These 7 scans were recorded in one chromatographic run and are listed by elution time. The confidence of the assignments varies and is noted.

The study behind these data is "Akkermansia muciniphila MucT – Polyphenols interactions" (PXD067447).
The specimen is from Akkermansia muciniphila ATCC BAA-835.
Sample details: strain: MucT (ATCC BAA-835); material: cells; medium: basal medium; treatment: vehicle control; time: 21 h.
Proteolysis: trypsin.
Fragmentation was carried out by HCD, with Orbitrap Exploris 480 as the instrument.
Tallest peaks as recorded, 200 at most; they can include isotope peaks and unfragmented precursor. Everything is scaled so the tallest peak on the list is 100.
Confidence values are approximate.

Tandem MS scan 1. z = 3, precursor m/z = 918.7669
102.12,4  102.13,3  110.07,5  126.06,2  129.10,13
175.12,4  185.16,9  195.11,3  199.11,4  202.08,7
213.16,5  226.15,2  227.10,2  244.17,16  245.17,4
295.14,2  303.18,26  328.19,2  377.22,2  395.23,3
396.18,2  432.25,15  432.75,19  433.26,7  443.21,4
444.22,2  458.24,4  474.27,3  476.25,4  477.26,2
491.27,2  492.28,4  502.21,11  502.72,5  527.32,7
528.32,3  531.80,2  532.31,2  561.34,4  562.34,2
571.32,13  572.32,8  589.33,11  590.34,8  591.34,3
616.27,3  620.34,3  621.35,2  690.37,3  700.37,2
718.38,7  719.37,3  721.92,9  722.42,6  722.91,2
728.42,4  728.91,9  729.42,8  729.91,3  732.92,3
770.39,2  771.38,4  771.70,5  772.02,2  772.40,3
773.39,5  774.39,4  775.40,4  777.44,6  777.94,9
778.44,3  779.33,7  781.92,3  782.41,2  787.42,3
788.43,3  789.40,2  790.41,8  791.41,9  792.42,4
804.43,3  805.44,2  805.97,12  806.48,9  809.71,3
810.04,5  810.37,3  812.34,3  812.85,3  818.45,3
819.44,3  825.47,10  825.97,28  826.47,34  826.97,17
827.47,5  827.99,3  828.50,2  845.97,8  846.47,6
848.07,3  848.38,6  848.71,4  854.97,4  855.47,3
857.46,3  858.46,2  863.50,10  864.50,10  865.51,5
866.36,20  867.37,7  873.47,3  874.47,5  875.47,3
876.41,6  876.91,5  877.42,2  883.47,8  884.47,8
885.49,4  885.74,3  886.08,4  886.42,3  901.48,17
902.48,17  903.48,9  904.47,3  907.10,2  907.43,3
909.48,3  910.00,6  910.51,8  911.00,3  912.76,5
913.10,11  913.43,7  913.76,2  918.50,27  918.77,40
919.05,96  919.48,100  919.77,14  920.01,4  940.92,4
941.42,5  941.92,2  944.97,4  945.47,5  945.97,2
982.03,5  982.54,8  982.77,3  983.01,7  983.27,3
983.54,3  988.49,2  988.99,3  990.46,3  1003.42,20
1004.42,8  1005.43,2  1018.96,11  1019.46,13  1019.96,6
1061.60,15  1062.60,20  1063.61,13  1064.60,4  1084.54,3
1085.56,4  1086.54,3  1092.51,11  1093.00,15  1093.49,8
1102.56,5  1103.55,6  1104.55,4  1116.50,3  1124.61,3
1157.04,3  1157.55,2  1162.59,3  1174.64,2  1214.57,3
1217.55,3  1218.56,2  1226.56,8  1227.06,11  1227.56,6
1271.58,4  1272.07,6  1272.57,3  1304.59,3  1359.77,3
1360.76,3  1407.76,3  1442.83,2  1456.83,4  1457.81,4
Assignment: VLDDKFGVEKGMMSTIHSYTN(-17.03)DQR 70%
Assigned peaks: 110.07 immonium H | 175.12 y1 | 185.16 a2 | 213.16 b2 | 303.18 y2 | 328.19 b3 | 443.21 b4 | 502.21 y8^2 | 502.72 y8^2 iso1 | 571.32 b5 | 572.32 b5 iso1 | 616.27 y5 | 700.37 b6-H2O | 718.38 b6 | 775.40 b7 | 779.33 y6 | 809.71 y21^3 | 810.04 y21^3 iso1 | 812.34 y14^2 | 846.47 a8 | 866.36 y7 | 867.37 y7 iso1 | 874.47 b8 | 875.47 b8 iso1 | 885.74 y23^3 | 886.08 y23^3 iso1 | 886.42 y23^3 iso2 | 912.76 precursor-H2O^3 | 913.10 precursor-NH3^3 | 913.43 precursor-NH3^3 iso1 | 918.77 precursor^3 | 940.92 y16^2 | 941.42 y16^2 iso1 | 941.92 y16^2 iso2 | 944.97 b17^2 | 945.47 b17^2 iso1 | 945.97 b17^2 iso2 | 988.49 b18^2 | 988.99 b18^2 iso1 | 990.46 y17^2 | 1003.42 y8 | 1004.42 y8 iso1 | 1005.43 y8 iso2 | 1018.96 y18^2 | 1019.46 y18^2 iso1 | 1019.96 y18^2 iso2 | 1092.51 y19^2 | 1116.50 y9 | 1217.55 y10 | 1218.56 y10 iso1 | 1226.56 b22^2 | 1227.06 b22^2 iso1 | 1227.56 b22^2 iso2 | 1271.58 y22^2 | 1304.59 y11

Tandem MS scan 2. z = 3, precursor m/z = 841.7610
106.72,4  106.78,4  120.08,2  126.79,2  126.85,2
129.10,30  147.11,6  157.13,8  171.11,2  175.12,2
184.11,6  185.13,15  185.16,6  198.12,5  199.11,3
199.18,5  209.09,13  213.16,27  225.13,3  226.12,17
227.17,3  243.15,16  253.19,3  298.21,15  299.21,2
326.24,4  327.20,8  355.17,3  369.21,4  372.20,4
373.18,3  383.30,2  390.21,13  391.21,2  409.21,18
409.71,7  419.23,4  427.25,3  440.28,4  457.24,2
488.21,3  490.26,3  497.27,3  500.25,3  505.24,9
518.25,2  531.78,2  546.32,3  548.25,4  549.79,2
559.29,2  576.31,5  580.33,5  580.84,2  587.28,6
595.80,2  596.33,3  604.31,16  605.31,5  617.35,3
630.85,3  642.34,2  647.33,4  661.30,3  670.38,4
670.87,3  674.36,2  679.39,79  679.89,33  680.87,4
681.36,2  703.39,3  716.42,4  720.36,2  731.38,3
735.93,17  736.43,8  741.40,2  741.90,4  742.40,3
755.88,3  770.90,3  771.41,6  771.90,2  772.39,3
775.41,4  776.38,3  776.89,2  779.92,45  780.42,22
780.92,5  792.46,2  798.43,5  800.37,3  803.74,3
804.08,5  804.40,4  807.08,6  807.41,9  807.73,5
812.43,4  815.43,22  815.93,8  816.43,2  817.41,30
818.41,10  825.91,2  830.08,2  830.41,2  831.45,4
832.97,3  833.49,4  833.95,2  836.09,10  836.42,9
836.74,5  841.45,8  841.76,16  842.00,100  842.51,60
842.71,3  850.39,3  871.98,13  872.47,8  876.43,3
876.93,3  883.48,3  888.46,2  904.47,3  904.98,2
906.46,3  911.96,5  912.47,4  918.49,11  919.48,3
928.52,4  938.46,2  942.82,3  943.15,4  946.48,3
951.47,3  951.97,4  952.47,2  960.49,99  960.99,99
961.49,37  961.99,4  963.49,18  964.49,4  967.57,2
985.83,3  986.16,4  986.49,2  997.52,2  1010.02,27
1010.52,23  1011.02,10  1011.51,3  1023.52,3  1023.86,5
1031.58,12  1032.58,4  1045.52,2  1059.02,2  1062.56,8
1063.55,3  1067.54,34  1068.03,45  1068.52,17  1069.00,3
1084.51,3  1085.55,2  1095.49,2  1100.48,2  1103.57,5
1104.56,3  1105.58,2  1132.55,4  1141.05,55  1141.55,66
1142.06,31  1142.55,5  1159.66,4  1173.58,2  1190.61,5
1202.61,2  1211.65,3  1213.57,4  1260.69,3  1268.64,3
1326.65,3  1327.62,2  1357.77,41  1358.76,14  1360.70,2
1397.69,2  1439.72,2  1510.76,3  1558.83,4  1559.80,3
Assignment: NKFDVPATVLTIEYDPNRTC(+71.04)R 35%
Assigned peaks: 120.08 immonium F | 175.12 y1 | 225.13 b2-H2O | 226.12 b2-NH3 | 243.15 b2 | 369.21 int. VPAT | 372.20 b3-H2O | 373.18 b3-NH3 | 390.21 b3 | 409.21 y6^2 | 409.71 y6^2 iso1 | 488.21 b4-NH3 | 490.26 int. KFDV | 505.24 b4 | 548.25 y8^2 | 576.31 a5 | 587.28 b5-NH3 | 604.31 b5 | 605.31 b5 iso1 | 720.36 y5 | 772.39 b7 | 776.38 y12^2 | 817.41 y6 | 818.41 y6 iso1 | 825.91 y13^2 | 836.09 precursor-NH3^3 | 841.76 precursor^3 | 876.43 y14^2 | 876.93 y14^2 iso1 | 911.96 y15^2 | 951.97 y16-NH3^2 | 952.47 y16-NH3^2 iso1 | 960.49 y16^2 | 960.99 y16^2 iso1 | 961.49 y16^2 iso2 | 961.99 y16^2 iso3 | 1010.02 y17^2 | 1010.52 y17^2 iso1 | 1011.02 y17^2 iso2 | 1059.02 y18-NH3^2 | 1067.54 y18^2 | 1095.49 y8 | 1132.55 y19-NH3^2

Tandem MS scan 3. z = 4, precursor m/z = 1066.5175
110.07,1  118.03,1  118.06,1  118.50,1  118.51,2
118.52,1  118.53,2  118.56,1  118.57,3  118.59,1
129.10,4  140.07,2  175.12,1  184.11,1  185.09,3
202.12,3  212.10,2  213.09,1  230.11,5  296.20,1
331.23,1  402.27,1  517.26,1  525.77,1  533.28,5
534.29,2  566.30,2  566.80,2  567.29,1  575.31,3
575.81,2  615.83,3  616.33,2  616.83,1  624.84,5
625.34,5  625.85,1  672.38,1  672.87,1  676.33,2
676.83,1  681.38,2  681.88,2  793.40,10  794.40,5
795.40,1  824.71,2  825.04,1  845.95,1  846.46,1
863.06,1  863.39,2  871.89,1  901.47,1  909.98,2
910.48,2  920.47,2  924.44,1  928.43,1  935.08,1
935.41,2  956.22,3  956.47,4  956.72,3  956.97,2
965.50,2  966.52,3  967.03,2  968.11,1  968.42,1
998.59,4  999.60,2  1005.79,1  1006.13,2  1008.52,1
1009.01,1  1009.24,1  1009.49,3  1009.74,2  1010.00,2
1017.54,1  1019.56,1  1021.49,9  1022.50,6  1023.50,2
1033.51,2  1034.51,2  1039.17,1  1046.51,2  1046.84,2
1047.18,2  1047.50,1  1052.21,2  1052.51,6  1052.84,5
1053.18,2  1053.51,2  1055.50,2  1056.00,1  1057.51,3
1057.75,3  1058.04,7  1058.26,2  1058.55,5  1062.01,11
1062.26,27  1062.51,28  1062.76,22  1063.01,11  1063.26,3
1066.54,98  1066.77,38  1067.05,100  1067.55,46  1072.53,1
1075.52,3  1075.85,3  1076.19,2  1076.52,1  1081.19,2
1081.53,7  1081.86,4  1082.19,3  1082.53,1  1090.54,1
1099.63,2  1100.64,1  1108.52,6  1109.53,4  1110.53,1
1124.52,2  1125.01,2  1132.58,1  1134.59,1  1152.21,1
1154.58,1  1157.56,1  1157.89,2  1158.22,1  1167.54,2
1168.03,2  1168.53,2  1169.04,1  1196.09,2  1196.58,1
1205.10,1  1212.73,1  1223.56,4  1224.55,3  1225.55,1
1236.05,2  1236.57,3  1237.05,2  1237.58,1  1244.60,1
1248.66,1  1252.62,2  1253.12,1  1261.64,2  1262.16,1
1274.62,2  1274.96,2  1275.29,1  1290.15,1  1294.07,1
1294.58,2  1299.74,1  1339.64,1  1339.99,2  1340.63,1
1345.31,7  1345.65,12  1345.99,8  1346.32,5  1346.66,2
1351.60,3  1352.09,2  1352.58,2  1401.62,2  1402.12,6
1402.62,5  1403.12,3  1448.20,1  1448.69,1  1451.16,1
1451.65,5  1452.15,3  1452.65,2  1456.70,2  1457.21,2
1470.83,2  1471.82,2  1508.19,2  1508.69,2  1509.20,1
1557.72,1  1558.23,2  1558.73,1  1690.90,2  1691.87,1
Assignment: QTPDQRPNIVVIVTDDHSYQ(+0.98)TLGTCEKDSPMPYPNFR 65%
Assigned peaks: 110.07 immonium H | 175.12 y1 | 185.09 int. SP | 202.12 a2 | 212.10 b2-H2O | 213.09 b2-NH3 | 230.11 b2 | 517.26 b9-NH3^2 | 525.77 b9^2 | 533.28 y4 | 534.29 y4 iso1 | 566.30 b10-H2O^2 | 566.80 b10-NH3^2 | 575.31 b10^2 | 575.81 b10^2 iso1 | 615.83 b11-H2O^2 | 616.33 b11-H2O^2 iso1 | 624.84 b11^2 | 625.34 b11^2 iso1 | 625.85 b11^2 iso2 | 672.38 b12-H2O^2 | 672.87 b12-NH3^2 | 676.33 y11^2 | 676.83 y11^2 iso1 | 681.38 b12^2 | 681.88 b12^2 iso1 | 793.40 y6 | 794.40 y6 iso1 | 824.71 y21^3 | 825.04 y21^3 iso1 | 863.06 y22^3 | 863.39 y22^3 iso1 | 924.44 y7 | 935.08 y24^3 | 956.47 b17-NH3^2 | 956.97 b17-NH3^2 iso1 | 968.11 y25^3 | 1005.79 y26^3 | 1006.13 y26^3 iso1 | 1008.52 b18^2 | 1009.24 y35^4 | 1009.49 y35^4 iso1 | 1009.74 y35^4 iso2 | 1010.00 y35^4 iso3 | 1021.49 y8 | 1022.50 y8 iso1 | 1023.50 y8 iso2 | 1033.51 b9-NH3 | 1034.51 b9-NH3 iso1 | 1052.51 b28^3 | 1052.84 b28^3 iso1 | 1053.18 b28^3 iso2 | 1053.51 b28^3 iso3 | 1062.01 precursor-H2O^4 | 1062.26 precursor-NH3^4 | 1062.51 precursor-NH3^4 iso1 | 1062.76 precursor-NH3^4 iso2 | 1063.01 precursor-NH3^4 iso3 | 1081.53 b29^3 | 1081.86 b29^3 iso1 | 1082.19 b29^3 iso2 | 1090.54 y9-H2O | 1108.52 y9 | 1109.53 y9 iso1 | 1110.53 y9 iso2 | 1124.52 y19^2 | 1125.01 y19^2 iso1 | 1132.58 b10-NH3 | 1154.58 b20^2 | 1157.56 b31^3 | 1157.89 b31^3 iso1 | 1158.22 b31^3 iso2 | 1168.03 y20^2 | 1168.53 y20^2 iso1 | 1169.04 y20^2 iso2 | 1196.09 b21-H2O^2 | 1196.58 b21-H2O^2 iso1 | 1205.10 b21^2 | 1223.56 y10 | 1224.55 y10 iso1 | 1225.55 y10 iso2 | 1248.66 b11 | 1252.62 b22-H2O^2 | 1253.12 b22-H2O^2 iso1 | 1261.64 b22^2 | 1274.62 y33^3 | 1274.96 y33^3 iso1 | 1275.29 y33^3 iso2 | 1290.15 b23^2 | 1294.07 y22^2 | 1294.58 y22^2 iso1 | 1345.31 y35^3 | 1345.65 y35^3 iso1 | 1345.99 y35^3 iso2 | 1346.32 y35^3 iso3 | 1351.60 y23^2 | 1352.09 y23^2 iso1 | 1402.12 y24^2 | 1402.62 y24^2 iso1 | 1403.12 y24^2 iso2 | 1448.20 b26-NH3^2 | 1448.69 b26-NH3^2 iso1 | 1451.65 y25^2 | 1452.15 y25^2 iso1 | 1452.65 y25^2 iso2 | 1456.70 b26^2 | 1457.21 b26^2 iso1 | 1508.19 y26^2 | 1508.69 y26^2 iso1 | 1509.20 y26^2 iso2 | 1557.72 y27^2 | 1558.23 y27^2 iso1 | 1558.73 y27^2 iso2

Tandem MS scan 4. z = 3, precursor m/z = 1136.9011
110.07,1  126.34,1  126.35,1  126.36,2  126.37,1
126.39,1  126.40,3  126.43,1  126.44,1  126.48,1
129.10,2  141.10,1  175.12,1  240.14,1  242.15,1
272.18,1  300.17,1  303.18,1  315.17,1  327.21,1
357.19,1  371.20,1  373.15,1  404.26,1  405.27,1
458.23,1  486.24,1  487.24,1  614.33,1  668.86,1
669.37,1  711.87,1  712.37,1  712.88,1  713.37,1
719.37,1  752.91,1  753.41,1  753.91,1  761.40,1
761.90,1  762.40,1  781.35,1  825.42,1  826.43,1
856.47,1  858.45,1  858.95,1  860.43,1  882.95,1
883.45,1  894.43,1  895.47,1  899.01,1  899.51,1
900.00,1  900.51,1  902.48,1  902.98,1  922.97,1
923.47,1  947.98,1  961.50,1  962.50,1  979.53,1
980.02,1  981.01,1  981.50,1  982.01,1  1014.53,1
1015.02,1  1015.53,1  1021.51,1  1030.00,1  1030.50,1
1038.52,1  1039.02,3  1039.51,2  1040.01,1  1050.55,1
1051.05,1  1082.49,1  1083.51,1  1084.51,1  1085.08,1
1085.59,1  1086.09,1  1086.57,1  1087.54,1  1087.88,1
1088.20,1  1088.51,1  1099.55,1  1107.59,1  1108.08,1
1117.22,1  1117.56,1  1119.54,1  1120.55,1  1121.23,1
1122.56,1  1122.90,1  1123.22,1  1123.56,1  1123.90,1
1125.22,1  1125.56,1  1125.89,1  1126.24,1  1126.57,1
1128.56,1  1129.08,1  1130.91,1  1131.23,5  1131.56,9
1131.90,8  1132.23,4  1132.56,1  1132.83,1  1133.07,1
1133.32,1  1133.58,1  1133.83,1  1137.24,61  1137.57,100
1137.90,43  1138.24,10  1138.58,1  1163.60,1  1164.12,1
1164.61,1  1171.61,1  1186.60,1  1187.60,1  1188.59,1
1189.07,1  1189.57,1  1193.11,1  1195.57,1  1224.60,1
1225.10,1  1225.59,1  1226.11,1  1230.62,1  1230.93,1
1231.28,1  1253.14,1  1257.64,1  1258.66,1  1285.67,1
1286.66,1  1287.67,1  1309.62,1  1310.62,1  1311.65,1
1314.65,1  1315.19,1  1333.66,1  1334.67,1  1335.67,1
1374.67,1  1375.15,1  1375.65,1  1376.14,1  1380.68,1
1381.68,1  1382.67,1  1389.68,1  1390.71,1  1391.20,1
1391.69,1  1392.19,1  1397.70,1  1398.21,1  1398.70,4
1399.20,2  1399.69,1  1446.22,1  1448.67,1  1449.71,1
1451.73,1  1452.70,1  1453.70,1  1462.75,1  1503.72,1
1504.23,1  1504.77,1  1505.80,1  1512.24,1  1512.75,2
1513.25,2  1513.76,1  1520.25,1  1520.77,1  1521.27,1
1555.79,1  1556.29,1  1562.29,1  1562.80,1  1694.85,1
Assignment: LWGEKPAIEN(+0.98)PKDHVELAANLGMISFEDGAR 55%
Assigned peaks: 110.07 immonium H | 175.12 y1 | 272.18 a2 | 300.17 b2 | 303.18 y3 | 315.17 int. GEK | 357.19 b3 | 373.15 int. WGE | 486.24 b4 | 487.24 b4 iso1 | 614.33 b5 | 781.35 y7 | 858.45 b15^2 | 894.43 y8 | 922.97 b16^2 | 923.47 b16^2 iso1 | 1015.02 b18^2 | 1015.53 b18^2 iso1 | 1050.55 b19^2 | 1051.05 b19^2 iso1 | 1082.49 y10 | 1107.59 b20^2 | 1122.56 b10-NH3 | 1123.56 b10-NH3 iso1 | 1130.91 precursor-H2O^3 | 1131.23 precursor-NH3^3 | 1131.56 precursor-NH3^3 iso1 | 1131.90 precursor-NH3^3 iso2 | 1132.23 precursor-NH3^3 iso3 | 1164.12 b21^2 | 1195.57 y11 | 1309.62 y12 | 1310.62 y12 iso1 | 1380.68 y13 | 1381.68 y13 iso1 | 1389.68 y26-NH3^2 | 1398.21 y26^2 | 1398.70 y26^2 iso1 | 1399.20 y26^2 iso2 | 1399.69 y26^2 iso3 | 1451.73 y14 | 1462.75 b13-NH3

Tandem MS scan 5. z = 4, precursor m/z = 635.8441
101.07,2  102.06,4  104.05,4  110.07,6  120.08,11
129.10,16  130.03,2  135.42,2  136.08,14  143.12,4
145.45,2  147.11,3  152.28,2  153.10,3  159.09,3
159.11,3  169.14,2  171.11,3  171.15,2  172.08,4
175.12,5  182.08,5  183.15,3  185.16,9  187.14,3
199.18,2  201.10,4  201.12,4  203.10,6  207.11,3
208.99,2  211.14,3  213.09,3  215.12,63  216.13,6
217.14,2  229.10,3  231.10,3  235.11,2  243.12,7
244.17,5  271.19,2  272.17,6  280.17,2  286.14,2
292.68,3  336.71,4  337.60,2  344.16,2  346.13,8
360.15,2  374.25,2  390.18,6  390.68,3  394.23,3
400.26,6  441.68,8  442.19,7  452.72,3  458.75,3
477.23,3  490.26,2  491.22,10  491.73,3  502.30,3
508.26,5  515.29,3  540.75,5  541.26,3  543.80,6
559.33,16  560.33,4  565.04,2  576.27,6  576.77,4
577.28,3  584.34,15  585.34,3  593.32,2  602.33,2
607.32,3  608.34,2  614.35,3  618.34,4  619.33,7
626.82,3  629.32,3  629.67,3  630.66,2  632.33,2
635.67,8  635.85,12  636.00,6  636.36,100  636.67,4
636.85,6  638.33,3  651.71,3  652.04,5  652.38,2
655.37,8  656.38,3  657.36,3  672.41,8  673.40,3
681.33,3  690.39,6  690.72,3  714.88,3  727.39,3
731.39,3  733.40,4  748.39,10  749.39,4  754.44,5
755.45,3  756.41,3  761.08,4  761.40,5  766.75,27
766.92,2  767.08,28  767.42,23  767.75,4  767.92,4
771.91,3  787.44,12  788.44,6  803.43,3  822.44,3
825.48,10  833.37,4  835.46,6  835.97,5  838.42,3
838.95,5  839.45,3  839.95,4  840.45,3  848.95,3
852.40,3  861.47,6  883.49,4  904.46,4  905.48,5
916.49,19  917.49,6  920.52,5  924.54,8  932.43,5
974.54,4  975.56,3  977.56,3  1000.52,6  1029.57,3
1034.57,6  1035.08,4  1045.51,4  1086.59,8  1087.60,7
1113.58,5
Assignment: (+26.02)-CITEDLGIKLENVGIEDLGQAKR 85%
Assigned peaks: 101.07 immonium Q | 102.06 immonium E | 130.03 b1 | 175.12 y1 | 215.12 a2 | 216.13 a2 iso1 | 243.12 b2 | 280.17 y5^2 | 286.14 int. DLG | 336.71 y6^2 | 344.16 b3 | 346.13 int. TED | 374.25 y3 | 394.23 y7^2 | 458.75 y8^2 | 502.30 y4 | 515.29 y9^2 | 543.80 y10^2 | 559.33 y5 | 593.32 y11^2 | 651.71 y18^3 | 652.04 y18^3 iso1 | 652.38 y18^3 iso2 | 672.41 y6 | 714.88 y13^2 | 756.41 b14^2 | 766.75 y21^3 | 767.08 y21^3 iso1 | 767.42 y21^3 iso2 | 767.75 y21^3 iso3 | 787.44 y7 | 835.46 y15^2 | 835.97 y15^2 iso1 | 883.49 y16-NH3^2 | 916.49 y8 | 917.49 y8 iso1 | 920.52 y17^2 | 1029.57 y9 | 1034.57 y19^2 | 1086.59 y10 | 1087.60 y10 iso1

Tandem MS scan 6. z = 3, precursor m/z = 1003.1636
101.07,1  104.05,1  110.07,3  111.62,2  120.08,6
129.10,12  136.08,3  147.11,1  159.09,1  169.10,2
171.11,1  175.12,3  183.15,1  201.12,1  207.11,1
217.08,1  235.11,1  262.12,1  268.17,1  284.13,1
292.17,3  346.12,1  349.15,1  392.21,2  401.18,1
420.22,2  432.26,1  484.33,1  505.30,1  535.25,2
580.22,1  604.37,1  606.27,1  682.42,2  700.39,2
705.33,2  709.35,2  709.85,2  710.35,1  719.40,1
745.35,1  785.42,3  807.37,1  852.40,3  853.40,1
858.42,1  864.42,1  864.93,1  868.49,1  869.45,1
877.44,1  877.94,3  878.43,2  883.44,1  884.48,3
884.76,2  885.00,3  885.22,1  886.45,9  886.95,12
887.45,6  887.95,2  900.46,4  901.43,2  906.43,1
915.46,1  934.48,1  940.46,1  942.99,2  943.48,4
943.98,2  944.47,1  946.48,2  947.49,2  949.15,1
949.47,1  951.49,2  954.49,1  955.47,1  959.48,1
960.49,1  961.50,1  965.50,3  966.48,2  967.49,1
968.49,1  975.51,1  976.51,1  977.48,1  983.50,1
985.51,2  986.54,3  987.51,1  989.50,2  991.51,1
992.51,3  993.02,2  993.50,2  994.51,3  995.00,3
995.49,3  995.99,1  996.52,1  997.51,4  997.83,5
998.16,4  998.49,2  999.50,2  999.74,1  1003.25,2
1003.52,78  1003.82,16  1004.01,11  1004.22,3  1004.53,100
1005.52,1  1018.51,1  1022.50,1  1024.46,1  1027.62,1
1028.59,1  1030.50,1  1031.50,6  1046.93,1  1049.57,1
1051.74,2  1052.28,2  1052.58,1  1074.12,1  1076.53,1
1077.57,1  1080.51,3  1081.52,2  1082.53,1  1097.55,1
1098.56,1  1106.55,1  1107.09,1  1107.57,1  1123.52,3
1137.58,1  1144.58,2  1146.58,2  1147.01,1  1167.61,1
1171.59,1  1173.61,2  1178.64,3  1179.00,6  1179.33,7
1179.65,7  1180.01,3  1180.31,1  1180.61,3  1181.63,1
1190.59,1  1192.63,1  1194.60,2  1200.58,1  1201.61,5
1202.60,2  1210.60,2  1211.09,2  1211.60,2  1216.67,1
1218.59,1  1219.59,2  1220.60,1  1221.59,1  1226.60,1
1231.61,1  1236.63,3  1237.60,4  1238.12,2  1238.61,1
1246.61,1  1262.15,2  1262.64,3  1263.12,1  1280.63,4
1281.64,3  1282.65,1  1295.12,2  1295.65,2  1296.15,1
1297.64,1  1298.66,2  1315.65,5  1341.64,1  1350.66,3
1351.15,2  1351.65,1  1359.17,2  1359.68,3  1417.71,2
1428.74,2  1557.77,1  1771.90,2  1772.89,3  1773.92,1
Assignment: YKQDSC(+71.04)DIVIPSGLHTVDIFVENMGR 70%
Assigned peaks: 101.07 immonium Q | 104.05 immonium M | 110.07 immonium H | 120.08 immonium F | 136.08 immonium Y | 175.12 y1 | 292.17 b2 | 420.22 b3 | 535.25 b4 | 606.27 y5 | 705.33 y6 | 709.35 y12^2 | 709.85 y12^2 iso1 | 710.35 y12^2 iso2 | 852.40 y7 | 853.40 y7 iso1 | 864.42 b15^2 | 864.93 b15^2 iso1 | 877.44 y16-H2O^2 | 877.94 y16-NH3^2 | 886.45 y16^2 | 886.95 y16^2 iso1 | 887.45 y16^2 iso2 | 887.95 y16^2 iso3 | 906.43 b16-NH3^2 | 934.48 y17-NH3^2 | 942.99 y17^2 | 955.47 b17-H2O^2 | 965.50 y8 | 983.50 y18-H2O^2 | 992.51 y18^2 | 1024.46 b8 | 1080.51 y9 | 1081.52 y9 iso1 | 1097.55 y20-H2O^2 | 1123.52 b9 | 1201.61 b21^2 | 1218.59 b10-H2O | 1219.59 b10-NH3 | 1220.60 b10-NH3 iso1 | 1280.63 y11 | 1281.64 y11 iso1 | 1282.65 y11 iso2 | 1315.65 b11-H2O | 1417.71 y12 | 1771.90 y16 | 1772.89 y16 iso1

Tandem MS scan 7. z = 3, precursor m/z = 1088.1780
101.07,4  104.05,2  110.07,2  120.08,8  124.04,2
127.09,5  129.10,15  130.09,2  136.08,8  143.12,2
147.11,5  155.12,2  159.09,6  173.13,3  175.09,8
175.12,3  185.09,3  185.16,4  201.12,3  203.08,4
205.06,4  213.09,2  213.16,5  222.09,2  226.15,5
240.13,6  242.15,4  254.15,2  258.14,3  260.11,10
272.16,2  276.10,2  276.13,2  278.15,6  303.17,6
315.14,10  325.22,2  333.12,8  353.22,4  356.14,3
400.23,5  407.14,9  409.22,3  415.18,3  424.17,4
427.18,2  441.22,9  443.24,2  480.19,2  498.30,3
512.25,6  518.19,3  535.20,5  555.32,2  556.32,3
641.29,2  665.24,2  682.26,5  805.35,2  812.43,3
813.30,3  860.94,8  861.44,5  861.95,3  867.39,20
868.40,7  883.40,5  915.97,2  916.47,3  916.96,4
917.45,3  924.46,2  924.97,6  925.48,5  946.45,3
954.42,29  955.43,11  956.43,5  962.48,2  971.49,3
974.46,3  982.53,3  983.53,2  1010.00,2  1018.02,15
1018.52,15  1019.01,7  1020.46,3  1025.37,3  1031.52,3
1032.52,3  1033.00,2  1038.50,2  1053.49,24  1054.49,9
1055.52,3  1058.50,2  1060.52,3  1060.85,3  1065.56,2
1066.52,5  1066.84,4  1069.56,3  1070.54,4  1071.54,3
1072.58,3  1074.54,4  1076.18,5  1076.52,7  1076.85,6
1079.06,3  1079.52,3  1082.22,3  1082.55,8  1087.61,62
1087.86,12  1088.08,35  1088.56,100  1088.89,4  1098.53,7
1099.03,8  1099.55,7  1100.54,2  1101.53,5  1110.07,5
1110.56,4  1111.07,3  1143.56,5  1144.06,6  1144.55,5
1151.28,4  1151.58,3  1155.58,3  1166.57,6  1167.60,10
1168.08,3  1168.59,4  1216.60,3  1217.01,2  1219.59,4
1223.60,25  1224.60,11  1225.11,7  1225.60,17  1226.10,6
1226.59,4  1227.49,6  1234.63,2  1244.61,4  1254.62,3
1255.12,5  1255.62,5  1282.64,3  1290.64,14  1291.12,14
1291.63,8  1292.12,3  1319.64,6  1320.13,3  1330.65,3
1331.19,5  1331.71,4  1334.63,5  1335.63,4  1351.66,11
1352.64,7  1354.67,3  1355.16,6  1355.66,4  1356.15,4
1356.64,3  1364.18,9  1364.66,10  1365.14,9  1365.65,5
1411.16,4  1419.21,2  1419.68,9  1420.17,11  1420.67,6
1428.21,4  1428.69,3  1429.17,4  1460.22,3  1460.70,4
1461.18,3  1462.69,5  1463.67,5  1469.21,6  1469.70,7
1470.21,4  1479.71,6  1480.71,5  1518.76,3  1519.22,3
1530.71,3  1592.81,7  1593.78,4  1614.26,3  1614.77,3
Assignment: AMGM(+15.99)QFMDDAIWQKLQQGIVSPEEAYMK with an M+1 precursor 85%; else AMGM(+15.99)QFMDDAIWQ(+0.98)KLQQGIVSPEEAYMK 10%
Assigned peaks, taking the likeliest candidate: 101.07 immonium Q | 104.05 immonium M | 120.08 immonium F | 129.10 y1-H2O | 130.09 y1-NH3 | 136.08 immonium Y | 147.11 y1 | 159.09 immonium W | 175.09 a2 | 185.09 int. SP | 185.16 int. IV-CO | 203.08 b2 | 205.06 int. GM(+15.99) | 213.16 int. IV | 242.15 int. LQ | 260.11 b3 | 276.10 int. M(+15.99)Q | 276.13 int. QF | 278.15 y2 | 315.14 int. WQ | 356.14 int. PEE | 407.14 b4 | 415.18 int. DDAI | 441.22 y3 | 443.24 int. WQK | 480.19 int. GM(+15.99)QF | 512.25 y4 | 535.20 b5 | 556.32 int. IWQK | 641.29 y5 | 665.24 b6-NH3 | 682.26 b6 | 813.30 b7 | 860.94 y15^2 | 867.39 y7 | 868.40 y7 iso1 | 883.40 b15-NH3^2 | 915.97 y16-H2O^2 | 916.47 y16-NH3^2 | 916.96 y16-NH3^2 iso1 | 924.97 y16^2 | 954.42 y8 | 955.43 y8 iso1 | 956.43 y8 iso2 | 1018.02 y17^2 | 1018.52 y17^2 iso1 | 1019.01 y17^2 iso2 | 1025.37 b9-H2O | 1053.49 y9 | 1054.49 y9 iso1 | 1065.56 y18-H2O^2 | 1110.07 y19^2 | 1166.57 y10 | 1167.60 y20^2 | 1216.60 y21-NH3^2 | 1223.60 y11 | 1224.60 y11 iso1 | 1225.60 y11 iso2 | 1227.49 b11 | 1290.64 y22^2 | 1334.63 y12-NH3 | 1335.63 y12-NH3 iso1 | 1351.66 y12 | 1355.16 y23-H2O^2 | 1355.66 y23-H2O^2 iso1 | 1356.15 y23-H2O^2 iso2 | 1364.18 y23^2 | 1411.16 b25^2 | 1419.68 y24-NH3^2 | 1420.17 y24-NH3^2 iso1 | 1420.67 y24-NH3^2 iso2 | 1428.21 y24^2 | 1462.69 y13-NH3 | 1479.71 y13 | 1480.71 y13 iso1 | 1592.81 y14